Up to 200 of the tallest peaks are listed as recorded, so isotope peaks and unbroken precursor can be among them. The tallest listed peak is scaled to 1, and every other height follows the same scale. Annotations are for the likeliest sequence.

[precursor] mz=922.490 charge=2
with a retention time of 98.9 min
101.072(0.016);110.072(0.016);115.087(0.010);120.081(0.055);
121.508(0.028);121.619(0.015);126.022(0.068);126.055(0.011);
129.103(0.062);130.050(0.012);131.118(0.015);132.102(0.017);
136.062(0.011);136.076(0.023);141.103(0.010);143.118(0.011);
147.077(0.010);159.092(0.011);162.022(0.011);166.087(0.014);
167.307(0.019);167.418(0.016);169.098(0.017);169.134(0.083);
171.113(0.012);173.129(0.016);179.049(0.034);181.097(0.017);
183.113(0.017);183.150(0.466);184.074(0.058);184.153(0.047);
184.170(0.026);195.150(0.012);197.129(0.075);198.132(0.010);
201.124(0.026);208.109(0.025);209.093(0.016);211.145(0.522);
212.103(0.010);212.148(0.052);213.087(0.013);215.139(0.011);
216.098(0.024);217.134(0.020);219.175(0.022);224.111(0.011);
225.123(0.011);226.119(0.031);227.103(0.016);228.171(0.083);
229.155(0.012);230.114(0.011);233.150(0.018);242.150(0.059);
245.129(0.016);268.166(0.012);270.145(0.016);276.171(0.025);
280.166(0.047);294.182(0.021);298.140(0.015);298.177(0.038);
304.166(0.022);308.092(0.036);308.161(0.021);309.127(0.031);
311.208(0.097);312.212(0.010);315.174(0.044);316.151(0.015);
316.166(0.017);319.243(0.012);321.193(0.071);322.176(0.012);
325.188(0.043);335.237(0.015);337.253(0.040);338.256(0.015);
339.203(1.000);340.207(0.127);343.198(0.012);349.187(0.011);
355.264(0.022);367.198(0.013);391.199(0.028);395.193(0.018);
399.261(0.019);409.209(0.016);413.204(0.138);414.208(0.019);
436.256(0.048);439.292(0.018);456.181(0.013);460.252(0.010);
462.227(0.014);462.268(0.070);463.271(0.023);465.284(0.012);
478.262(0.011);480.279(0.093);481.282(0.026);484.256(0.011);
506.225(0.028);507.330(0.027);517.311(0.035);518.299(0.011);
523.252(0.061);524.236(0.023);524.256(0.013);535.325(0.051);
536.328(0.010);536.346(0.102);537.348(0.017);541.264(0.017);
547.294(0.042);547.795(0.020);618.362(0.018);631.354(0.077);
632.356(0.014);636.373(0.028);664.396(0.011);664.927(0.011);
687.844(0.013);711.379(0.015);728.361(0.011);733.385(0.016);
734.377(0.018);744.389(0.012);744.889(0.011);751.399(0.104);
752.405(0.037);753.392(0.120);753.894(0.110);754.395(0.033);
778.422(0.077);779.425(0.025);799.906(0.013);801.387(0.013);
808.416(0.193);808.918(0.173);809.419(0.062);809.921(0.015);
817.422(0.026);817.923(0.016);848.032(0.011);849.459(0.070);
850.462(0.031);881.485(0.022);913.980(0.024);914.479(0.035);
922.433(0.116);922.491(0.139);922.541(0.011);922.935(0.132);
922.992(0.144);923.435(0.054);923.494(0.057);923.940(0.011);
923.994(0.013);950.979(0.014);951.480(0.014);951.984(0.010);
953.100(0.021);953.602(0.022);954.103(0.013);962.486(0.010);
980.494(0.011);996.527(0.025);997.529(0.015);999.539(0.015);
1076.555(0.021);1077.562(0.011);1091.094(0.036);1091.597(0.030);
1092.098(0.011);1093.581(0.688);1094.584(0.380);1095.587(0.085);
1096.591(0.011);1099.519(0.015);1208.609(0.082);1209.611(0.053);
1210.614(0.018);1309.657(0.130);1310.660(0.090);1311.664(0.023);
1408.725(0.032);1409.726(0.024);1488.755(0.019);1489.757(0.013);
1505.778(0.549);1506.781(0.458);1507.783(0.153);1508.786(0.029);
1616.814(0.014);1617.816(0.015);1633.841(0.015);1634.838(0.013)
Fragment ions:
132.102: y1+ +L
233.150: y2+ +T
517.311: y4+ +RQ
631.354: y5+ +N
778.422: y6+ +F
849.459: y7+ +A
996.527: y8+ +F
1093.581: y9+ +P
547.294: y9++
1208.609: y10+ +D
1309.657: y11+ +T
1408.725: y12+ +V
1505.778: y13+ +P
753.392: y13++
1633.841: y14+ +Q
817.422: y14++
211.145: b2+ +PL
339.203: b3+ +Q
436.256: b4+ +P
535.325: b5+ +V
636.373: b6+ +T
751.399: b7+ +D
215.139: y2-H2O+
343.198: y3-H2O+
1076.555: y9-NH3+
1488.755: y13-NH3+
744.389: y13-H2O++
1616.814: y14-NH3+
808.416: y14-H2O++
321.193: b3-H2O+
322.176: b3-NH3+
518.299: b5-NH3+
618.362: b6-H2O+
733.385: b7-H2O+
734.377: b7-NH3+
183.150: a2+
311.208: a3+
507.330: a5+
913.980: prec-NH3++
922.491: prec++
169.134: PV-CO internal
173.129: VT-CO internal
183.113: VT-H2O internal
197.129: PV internal
201.124: VT internal
212.103: QT-H2O internal
213.087: DP internal
217.134: PF-CO internal
226.119: QP internal
230.114: QT internal
242.150: LQ internal
245.129: PF internal
280.166: PVT-H2O internal
298.140: VTD-H2O internal
298.177: PVT internal
316.151: VTD internal
316.166: PFA internal
325.188: QPV internal
413.204: PVTD internal
101.072: Imm-Q
120.081: Imm-F
184.153: a2+ isotope
198.132: PV internal isotope
212.148: b2+ isotope
312.212: a3+ isotope
340.207: b3+ isotope
414.208: PVTD internal isotope
536.328: b5+ isotope
547.795: y9++ isotope
632.356: y5+ isotope
744.889: y13-H2O++ isotope
752.405: b7+ isotope
753.894: y13++ isotope
754.395: y13++ 2nd isotope
779.425: y6+ isotope
808.918: y14-H2O++ isotope
809.419: y14-H2O++ 2nd isotope
809.921: y14-H2O++ 3rd isotope
817.923: y14++ isotope
850.462: y7+ isotope
914.479: prec-NH3++ isotope
922.992: prec++ isotope
923.494: prec++ 2nd isotope
923.994: prec++ 3rd isotope
997.529: y8+ isotope
1077.562: y9-NH3+ isotope
1094.584: y9+ isotope
1095.587: y9+ 2nd isotope
1096.591: y9+ 3rd isotope
1209.611: y10+ isotope
1210.614: y10+ 2nd isotope
1310.660: y11+ isotope
1311.664: y11+ 2nd isotope
1409.726: y12+ isotope
1489.757: y13-NH3+ isotope
1506.781: y13+ isotope
1507.783: y13+ 2nd isotope
1508.786: y13+ 3rd isotope
1617.816: y14-NH3+ isotope
1634.838: y14+ isotope
Candidates, best first:
1. PLQPVTDPFAFNRQTL (0.99)
PTMs: none | Formula: C85H130N22O24 | Calculated mass: 1842.9628 Da | Bond coverage: 13 of 15 | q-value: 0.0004 | Neutral mass: 1842.965 Da

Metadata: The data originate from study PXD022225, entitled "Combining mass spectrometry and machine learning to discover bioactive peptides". Source organism: Mus musculus. Was there a digestion step? No, the peptides were measured without protease treatment. For these spectra the fragmentation method was HCD.